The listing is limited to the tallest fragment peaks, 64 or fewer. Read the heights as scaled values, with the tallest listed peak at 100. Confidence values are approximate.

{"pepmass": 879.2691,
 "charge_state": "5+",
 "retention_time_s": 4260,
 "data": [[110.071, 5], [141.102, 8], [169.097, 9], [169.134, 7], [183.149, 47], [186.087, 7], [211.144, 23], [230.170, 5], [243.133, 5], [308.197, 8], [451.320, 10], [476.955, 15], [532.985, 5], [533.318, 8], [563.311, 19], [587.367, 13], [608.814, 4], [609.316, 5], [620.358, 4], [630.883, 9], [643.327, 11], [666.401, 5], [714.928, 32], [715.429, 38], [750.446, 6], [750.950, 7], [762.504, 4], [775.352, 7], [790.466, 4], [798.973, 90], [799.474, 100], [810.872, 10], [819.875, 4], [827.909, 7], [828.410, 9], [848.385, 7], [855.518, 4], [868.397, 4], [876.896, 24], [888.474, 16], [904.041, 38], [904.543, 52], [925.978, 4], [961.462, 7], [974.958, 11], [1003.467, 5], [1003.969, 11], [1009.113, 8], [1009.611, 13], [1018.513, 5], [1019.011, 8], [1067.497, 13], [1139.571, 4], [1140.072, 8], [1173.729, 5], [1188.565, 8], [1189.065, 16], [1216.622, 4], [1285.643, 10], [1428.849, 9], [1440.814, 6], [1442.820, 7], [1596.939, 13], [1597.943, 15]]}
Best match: [TMTpro]-GSNPLDGRDS[Phospho]PSAGGPVGQLEPIPIPAPASPGTRPTLK[TMTpro]
How sure: 0.98
PTMs: a TMTpro tag on the N-terminus, phosphorylation on S10 and a TMTpro tag on K38; Matched intensity: 93%; Bond coverage: 20 of 37; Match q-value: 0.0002; Organism: Homo sapiens; Precursor neutral mass: 4391.309 Da
Fragment annotation: 451.320 y_1; 762.504 y_4; 1173.729 y_8; 587.367 y_8++; 630.883 y_9++; 666.401 y_10++; 1428.849 y_11; 714.928 y_11++; 476.955 y_11+++; 750.446 y_12++; 1596.939 y_13; 798.973 y_13++; 532.985 y_13+++; 855.518 y_14++; 904.041 y_15++; 1009.113 y_17++; 563.311 b_3; 888.474 b_6; 1216.622 b_9; 608.814 b_9++; 819.875 b_13++; 848.385 b_14++; 876.896 b_15++; 974.958 b_17++; 1003.467 b_18++; 1067.497 b_19++; 1188.565 b_21++; 790.466 y_13-NH3++; 1285.643 b_10-H3PO4; 775.352 b_12-H2O++; 810.872 b_13-H2O++; 827.909 b_15-H3PO4++; 1018.513 b_19-H3PO4++; 1139.571 b_21-H3PO4++; 141.102 int(PA-CO); 169.097 int(PA); 183.149 int(PL-CO); 186.087 int(GQ); 211.144 int(PL); 243.133 int(LE); 308.197 int(PIP); 533.318 y_13+++ isotope; 609.316 b_9++ isotope; 715.429 y_11++ isotope; 750.950 y_12++ isotope; 799.474 y_13++ isotope; 828.410 b_15-H3PO4++ isotope; 904.543 y_15++ isotope; 1003.969 b_18++ isotope; 1009.611 y_17++ isotope; 1019.011 b_19-H3PO4++ isotope; 1140.072 b_21-H3PO4++ isotope; 1189.065 b_21++ isotope; 1597.943 y_13 isotope

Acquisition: Sample source (organism): Homo sapiens. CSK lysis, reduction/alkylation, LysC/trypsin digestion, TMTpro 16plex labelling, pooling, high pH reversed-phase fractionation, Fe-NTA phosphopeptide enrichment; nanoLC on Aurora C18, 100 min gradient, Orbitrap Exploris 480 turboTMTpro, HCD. The proteins underwent trypsin digestion. The instrument was Orbitrap Exploris 480, and the fragmentation method was HCD.